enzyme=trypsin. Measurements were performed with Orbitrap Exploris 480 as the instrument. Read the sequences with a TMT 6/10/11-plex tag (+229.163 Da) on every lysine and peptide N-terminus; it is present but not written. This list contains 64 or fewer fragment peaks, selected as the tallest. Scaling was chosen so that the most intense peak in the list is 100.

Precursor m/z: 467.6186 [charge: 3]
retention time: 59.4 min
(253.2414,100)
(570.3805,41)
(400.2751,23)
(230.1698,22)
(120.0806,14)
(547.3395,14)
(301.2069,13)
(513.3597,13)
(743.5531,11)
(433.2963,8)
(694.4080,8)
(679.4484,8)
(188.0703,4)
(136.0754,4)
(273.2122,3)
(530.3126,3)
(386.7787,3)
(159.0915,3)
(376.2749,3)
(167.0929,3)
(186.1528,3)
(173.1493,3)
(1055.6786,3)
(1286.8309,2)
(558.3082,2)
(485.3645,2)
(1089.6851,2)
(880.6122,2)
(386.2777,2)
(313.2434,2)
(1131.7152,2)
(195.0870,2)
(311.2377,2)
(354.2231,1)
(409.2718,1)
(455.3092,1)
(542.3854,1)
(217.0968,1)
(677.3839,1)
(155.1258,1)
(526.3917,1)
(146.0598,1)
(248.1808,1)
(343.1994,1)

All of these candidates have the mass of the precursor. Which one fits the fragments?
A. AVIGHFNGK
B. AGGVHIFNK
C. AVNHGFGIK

A fits best.

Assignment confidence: 99%
Fragment annotation: 570.3805 -> b4 | 400.2751 -> b2 | 230.1698 -> tag ion | 120.0806 -> immonium F | 547.3395 -> y3 | 301.2069 -> b1 | 513.3597 -> b3 | 433.2963 -> y2 | 694.4080 -> y4 | 273.2122 -> a1 | 530.3126 -> y3-NH3 | 376.2749 -> y1 | 167.0929 -> internal-GH-CO | 485.3645 -> a3 | 195.0870 -> internal-GH | 354.2231 -> b5++ | 542.3854 -> a4 | 677.3839 -> y4-NH3